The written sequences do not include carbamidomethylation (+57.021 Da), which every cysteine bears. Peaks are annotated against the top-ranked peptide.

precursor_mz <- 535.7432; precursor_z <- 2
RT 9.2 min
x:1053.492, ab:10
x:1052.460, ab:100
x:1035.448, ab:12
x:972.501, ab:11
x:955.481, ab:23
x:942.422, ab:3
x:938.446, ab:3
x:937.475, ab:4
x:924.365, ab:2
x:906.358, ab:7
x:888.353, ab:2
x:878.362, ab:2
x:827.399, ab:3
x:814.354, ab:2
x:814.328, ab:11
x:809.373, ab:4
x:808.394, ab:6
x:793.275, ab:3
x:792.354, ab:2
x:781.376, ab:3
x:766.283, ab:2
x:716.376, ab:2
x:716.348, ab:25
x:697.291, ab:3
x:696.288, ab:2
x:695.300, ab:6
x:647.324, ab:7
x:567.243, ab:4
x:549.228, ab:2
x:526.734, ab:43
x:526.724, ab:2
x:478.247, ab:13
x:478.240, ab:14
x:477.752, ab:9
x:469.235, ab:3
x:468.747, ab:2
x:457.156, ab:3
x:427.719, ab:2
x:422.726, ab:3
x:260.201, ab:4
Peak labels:
y2	260.201
y5	647.324
y6	814.328
y7	942.422
b7	924.365
y6-H3PO4	716.348
y7-H3PO4(2+)	422.726
b6-H2O	793.275
b7-H2O	906.358
precursor-H2O(2+)	526.734
Sequence: QKS(ph)EEELK
Probability: 0.99
Formula: C41H72N11O20P
Share of listed intensity explained: 30%
Bond coverage: 5 of 7
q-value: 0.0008
Protein match: Small kinetochore-associated protein (KNSTRN, Q9Y448)
Protein positions: 169-176
Protein's organism: Homo sapiens
Observed mass: 1069.472 Da
Stretches of unproven order: none

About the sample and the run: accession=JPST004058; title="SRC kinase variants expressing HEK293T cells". Sample origin: Homo sapiens. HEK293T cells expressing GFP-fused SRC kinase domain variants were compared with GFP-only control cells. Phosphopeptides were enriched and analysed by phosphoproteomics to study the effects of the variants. Sample details: strain: HEK293T; material: cell lysate; extract: TiO2 phosphopeptide enrichment. The protease used was trypsin.